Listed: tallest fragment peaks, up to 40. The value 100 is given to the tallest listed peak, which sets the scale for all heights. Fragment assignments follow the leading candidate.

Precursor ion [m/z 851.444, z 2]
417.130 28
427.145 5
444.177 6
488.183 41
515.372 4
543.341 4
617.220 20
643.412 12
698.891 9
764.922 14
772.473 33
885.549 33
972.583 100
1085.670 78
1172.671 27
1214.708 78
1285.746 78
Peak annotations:
y4	515.37
y6	772.47
y7	885.55
y8	972.58
y9	1085.67
y9(2+)	543.34
y10	1214.71
y11	1285.75
y13(2+)	764.92
b4	488.18
b5	617.22
y12-17(2+)	698.89
internal DQAE	444.18
Peptide candidates:
  [Acetyl]-MDQAELSIEQVLKR [0.99]
PTMs: acetylation on the N-terminus
Monoisotopic mass: 1700.8767 Da
Backbone bonds with an ion: 8 of 13
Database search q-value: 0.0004
Measured neutral mass: 1700.873 Da

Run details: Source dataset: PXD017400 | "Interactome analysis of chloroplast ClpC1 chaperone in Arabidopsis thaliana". The sample comes from Arabidopsis thaliana. Conditions of this sample: material: rosette leaf, StrepTactin affinity eluate. Digestion: trypsin. Spectra from Q Exactive.